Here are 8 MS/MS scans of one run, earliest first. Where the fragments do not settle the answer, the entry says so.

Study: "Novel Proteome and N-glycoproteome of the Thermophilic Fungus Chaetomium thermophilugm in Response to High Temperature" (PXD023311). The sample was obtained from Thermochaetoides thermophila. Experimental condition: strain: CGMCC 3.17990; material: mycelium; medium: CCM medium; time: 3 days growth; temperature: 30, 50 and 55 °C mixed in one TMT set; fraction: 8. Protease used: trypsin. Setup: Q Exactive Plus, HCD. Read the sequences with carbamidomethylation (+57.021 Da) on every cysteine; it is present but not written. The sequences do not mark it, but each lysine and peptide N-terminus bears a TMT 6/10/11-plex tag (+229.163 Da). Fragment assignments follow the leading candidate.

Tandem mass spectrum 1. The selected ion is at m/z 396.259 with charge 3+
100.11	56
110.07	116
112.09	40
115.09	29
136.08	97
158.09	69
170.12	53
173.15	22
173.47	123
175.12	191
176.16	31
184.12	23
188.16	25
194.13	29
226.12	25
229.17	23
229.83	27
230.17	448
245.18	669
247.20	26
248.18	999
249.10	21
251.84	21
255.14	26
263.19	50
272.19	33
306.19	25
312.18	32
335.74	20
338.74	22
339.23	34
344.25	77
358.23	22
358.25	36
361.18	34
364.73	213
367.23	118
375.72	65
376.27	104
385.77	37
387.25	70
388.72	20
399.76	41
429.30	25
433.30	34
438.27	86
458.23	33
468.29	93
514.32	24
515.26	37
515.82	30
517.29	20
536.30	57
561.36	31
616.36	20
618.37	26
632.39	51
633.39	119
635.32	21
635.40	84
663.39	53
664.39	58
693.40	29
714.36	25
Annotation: no ion series assigned
Top candidate: none found

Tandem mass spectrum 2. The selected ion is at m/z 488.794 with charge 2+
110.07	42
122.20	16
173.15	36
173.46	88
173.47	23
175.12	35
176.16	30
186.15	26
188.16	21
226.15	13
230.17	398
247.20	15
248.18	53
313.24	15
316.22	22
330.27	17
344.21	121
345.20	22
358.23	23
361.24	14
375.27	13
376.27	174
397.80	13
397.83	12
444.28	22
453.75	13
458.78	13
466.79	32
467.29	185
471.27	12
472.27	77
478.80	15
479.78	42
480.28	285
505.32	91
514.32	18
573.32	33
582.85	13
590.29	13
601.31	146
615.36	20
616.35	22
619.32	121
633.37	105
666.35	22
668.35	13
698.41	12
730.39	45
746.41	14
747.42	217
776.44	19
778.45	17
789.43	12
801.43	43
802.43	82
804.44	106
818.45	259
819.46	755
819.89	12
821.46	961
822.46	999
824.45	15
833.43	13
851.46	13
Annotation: no ion series assigned
Top candidate: unknown

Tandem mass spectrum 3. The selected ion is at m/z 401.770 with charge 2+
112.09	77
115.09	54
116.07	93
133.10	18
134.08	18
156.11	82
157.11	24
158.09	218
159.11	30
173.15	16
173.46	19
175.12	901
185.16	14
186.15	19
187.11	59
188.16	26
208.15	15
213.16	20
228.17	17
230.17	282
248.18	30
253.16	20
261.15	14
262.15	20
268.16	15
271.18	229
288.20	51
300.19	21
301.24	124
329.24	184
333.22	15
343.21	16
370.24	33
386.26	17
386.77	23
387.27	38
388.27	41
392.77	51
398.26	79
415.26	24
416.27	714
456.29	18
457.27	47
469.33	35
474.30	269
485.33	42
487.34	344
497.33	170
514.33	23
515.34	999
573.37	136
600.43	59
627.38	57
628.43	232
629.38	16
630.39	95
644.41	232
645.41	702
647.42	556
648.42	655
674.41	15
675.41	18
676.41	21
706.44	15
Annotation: no ion series assigned
Top candidate: unknown

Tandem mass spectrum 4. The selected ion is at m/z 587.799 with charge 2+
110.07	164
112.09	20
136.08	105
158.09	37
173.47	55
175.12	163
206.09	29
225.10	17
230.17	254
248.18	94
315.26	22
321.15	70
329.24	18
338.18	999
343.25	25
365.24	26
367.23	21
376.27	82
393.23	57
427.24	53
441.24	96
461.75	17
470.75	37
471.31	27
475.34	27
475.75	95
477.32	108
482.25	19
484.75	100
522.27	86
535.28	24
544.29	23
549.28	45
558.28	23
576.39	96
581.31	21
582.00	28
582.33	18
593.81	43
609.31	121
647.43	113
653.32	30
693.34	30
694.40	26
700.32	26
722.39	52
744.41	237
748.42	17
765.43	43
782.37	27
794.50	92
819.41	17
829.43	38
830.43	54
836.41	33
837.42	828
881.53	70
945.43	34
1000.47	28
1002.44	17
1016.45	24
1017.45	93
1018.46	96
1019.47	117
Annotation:
- y1, 175.12
- y2, 338.18
- y5, 653.32
- y6, 782.37
- b1, 393.23
- b2, 522.27
- b3, 609.31
- b4, 722.39
- b5, 837.42
- b6, 1000.47
- y1-NH3, 158.09
- y2-NH3, 321.15
- b5-H2O, 819.41
- a1, 365.24
- a3, 581.31
- immonium R-NH3, 112.09
- immonium Y, 136.08
- whole tag, 230.17
Top candidate: YESIDYR [more likely than not]
Probably co-isolated: VAAGTDHSFAVTK, charge 3, m/z 588.00; its peaks: y1 376.27, b3 471.31, y2 477.32, y3 576.39, y4 647.43, b6 744.41, y5 794.50, y6 881.53

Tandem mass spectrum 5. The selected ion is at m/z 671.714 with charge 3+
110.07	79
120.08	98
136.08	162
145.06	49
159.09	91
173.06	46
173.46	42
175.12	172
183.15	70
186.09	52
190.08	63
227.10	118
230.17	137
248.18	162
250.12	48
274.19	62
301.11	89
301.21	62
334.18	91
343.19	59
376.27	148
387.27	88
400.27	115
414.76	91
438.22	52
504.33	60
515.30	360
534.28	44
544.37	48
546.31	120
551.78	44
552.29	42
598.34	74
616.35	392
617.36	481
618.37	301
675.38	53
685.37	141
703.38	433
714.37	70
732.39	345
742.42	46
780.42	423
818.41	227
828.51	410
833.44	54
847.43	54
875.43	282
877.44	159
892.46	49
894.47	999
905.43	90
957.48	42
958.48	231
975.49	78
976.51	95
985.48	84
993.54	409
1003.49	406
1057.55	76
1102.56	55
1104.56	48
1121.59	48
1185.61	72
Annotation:
- y1, 376.27
- y2, 504.33
- y3, 618.37
- y5, 828.51
- y5++, 414.76
- b3, 546.31
- b4, 732.39
- b6, 958.48
- b7, 1057.55
- b8, 1185.61
- b4-H2O, 714.37
- immonium W, 159.09
- whole tag, 230.17
Top candidate: QTSWPEVQPINQK [more likely than not]

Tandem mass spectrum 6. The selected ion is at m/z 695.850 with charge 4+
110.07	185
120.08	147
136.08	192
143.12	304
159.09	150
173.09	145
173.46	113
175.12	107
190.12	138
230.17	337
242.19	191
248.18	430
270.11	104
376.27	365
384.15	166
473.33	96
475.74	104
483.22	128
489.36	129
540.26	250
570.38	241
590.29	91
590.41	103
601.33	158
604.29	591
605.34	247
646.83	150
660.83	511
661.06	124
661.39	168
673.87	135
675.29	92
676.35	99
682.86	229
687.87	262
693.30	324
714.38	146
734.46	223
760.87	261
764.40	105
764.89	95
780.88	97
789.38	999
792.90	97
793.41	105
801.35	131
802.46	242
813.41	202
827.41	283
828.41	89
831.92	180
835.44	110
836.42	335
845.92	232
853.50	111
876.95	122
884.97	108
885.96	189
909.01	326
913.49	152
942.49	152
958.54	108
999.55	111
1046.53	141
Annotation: no ion series assigned
Top candidate: not identified

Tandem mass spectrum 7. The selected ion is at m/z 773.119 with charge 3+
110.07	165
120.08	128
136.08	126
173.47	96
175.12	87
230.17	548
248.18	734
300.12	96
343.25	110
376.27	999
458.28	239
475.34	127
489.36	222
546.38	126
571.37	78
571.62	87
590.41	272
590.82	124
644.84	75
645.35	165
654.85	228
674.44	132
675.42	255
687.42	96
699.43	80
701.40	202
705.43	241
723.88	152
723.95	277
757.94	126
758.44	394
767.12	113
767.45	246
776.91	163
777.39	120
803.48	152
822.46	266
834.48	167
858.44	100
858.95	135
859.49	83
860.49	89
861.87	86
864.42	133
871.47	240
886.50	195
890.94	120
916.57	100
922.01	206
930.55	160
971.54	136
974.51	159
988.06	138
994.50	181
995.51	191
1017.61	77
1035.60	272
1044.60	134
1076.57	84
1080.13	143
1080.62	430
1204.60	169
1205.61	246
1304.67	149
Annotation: no ion series assigned
Top candidate: unknown

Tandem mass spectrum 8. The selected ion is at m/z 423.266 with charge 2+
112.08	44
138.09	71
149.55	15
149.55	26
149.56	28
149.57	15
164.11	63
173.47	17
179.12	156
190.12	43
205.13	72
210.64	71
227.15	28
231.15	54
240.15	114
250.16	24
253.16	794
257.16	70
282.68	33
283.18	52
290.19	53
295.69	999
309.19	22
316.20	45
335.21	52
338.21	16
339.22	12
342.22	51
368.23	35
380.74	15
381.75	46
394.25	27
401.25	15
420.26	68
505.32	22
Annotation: no ion series assigned
Top candidate: none found